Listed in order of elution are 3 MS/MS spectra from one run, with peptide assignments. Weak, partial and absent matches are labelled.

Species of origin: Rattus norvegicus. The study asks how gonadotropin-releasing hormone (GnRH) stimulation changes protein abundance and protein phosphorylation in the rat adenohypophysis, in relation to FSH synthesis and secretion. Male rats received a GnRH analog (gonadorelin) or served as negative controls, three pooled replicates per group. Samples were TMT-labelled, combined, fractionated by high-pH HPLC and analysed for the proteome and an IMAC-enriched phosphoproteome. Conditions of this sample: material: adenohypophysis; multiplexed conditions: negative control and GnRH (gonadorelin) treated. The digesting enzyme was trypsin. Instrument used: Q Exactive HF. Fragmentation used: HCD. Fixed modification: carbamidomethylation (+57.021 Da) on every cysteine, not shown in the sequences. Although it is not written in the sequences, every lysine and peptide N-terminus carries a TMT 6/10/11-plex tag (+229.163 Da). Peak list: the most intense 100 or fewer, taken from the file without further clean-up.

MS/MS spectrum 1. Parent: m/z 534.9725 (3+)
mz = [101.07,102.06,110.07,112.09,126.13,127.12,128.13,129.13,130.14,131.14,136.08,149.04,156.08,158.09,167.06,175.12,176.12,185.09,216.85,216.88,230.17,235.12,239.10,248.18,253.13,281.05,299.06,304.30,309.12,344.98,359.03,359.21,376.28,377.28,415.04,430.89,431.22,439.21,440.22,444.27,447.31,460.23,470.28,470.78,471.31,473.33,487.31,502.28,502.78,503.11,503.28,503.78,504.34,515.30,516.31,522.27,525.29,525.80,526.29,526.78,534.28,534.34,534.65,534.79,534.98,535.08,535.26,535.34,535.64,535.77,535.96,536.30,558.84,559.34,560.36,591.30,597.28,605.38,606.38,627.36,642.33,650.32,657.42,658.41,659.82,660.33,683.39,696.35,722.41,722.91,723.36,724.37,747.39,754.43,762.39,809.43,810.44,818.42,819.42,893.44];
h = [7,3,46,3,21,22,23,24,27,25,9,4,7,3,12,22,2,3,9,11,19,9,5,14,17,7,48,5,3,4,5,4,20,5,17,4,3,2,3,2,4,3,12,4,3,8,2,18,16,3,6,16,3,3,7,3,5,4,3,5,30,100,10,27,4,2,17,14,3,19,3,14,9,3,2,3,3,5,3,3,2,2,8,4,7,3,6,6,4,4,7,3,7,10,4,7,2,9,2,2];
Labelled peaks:
m/z 376.28: y1
m/z 473.33: y2
m/z 560.36: y3
m/z 657.42: y4
m/z 460.23: b2
m/z 597.28: b3
m/z 696.35: b4
m/z 809.43: b5
m/z 522.27: b7^2
m/z 110.07: Imm-H
m/z 230.17: intact tag
m/z 126.13: tag reporter
m/z 127.12: tag reporter
m/z 128.13: tag reporter
m/z 129.13: tag reporter
m/z 130.14: tag reporter
m/z 131.14: tag reporter
m/z 377.28: y1 13C
m/z 810.44: b5 13C
Best match: DN[+0.9840]HVIHPSPK
Reliability: 90%
Elemental formula: C66[13C]8H117N17[15N]2O20 | Monoisotopic mass: 1601.8931 Da | Precursor mass error: +1.6 ppm | Intensity explained: 28% | Cleavages seen: 8 of 9 | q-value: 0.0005 | From protein: Protein GPR108 (Gpr108, Q6P6V6) | Location: 165-174 | Neutral mass: 1601.896 Da

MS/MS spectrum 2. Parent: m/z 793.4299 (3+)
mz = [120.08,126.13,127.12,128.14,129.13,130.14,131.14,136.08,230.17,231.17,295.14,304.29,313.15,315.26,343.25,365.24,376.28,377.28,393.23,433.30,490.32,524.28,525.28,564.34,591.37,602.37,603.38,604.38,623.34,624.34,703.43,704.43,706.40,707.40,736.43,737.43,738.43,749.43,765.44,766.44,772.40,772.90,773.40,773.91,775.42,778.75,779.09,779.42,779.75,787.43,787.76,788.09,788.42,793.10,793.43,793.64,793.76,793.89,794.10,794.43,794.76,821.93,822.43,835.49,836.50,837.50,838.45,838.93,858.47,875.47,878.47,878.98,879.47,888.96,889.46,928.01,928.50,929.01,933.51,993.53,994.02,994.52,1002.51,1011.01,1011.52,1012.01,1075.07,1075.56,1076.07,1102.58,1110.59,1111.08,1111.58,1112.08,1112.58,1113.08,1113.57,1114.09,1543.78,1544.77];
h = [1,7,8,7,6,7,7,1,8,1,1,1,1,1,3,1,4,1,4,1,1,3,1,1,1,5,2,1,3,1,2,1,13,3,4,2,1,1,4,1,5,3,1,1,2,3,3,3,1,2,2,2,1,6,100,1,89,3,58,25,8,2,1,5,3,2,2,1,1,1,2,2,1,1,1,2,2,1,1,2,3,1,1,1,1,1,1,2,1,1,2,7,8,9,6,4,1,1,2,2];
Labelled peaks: no ion series assigned
Best match: unknown
Neutral mass: 2377.268 Da

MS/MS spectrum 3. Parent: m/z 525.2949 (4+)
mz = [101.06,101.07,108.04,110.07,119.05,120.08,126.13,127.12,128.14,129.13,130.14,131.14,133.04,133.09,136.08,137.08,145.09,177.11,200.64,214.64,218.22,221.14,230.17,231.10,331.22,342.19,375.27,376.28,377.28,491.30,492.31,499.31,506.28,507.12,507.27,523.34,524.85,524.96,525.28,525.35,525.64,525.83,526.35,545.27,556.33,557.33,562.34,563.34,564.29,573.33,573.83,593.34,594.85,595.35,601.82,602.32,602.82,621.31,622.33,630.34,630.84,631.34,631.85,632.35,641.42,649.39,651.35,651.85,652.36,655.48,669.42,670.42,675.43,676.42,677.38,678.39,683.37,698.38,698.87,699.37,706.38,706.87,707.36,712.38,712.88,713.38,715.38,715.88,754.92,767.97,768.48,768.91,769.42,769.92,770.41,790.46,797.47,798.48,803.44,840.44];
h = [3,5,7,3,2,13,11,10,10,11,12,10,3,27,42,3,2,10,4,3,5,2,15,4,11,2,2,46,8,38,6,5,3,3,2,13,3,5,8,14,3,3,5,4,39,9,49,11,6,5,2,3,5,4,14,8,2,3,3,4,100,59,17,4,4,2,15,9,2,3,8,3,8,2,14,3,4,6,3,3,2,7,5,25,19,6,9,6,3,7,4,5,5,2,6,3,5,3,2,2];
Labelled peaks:
m/z 376.28: y1
m/z 491.30: y2
m/z 562.34: y3
m/z 675.43: y4
m/z 545.27: y7^2
m/z 601.82: y8^2
m/z 651.35: y9^2
m/z 715.38: y10^2
m/z 331.22: b1
m/z 499.31: b3
m/z 556.33: b4
m/z 669.42: b5
m/z 797.47: b6
m/z 706.87: y10-NH3^2
m/z 641.42: a5
m/z 101.07: Imm-Q
m/z 136.08: Imm-Y
m/z 230.17: intact tag
m/z 126.13: tag reporter
m/z 127.12: tag reporter
m/z 128.14: tag reporter
m/z 129.13: tag reporter
m/z 130.14: tag reporter
m/z 131.14: tag reporter
m/z 137.08: Imm-Y 13C
m/z 377.28: y1 13C
m/z 492.31: y2 13C
m/z 557.33: b4 13C
m/z 563.34: y3 13C
m/z 602.32: y8^2 13C
m/z 602.82: y8^2 13C2
m/z 651.85: y9^2 13C
m/z 670.42: b5 13C
m/z 715.88: y10^2 13C
m/z 798.48: b6 13C
Best match: TPAGLQVLNDYLADK + a sodium ion in place of a proton (+21.982 Da) (site open)
Reliability: 90%
Neutral mass: 2097.150 Da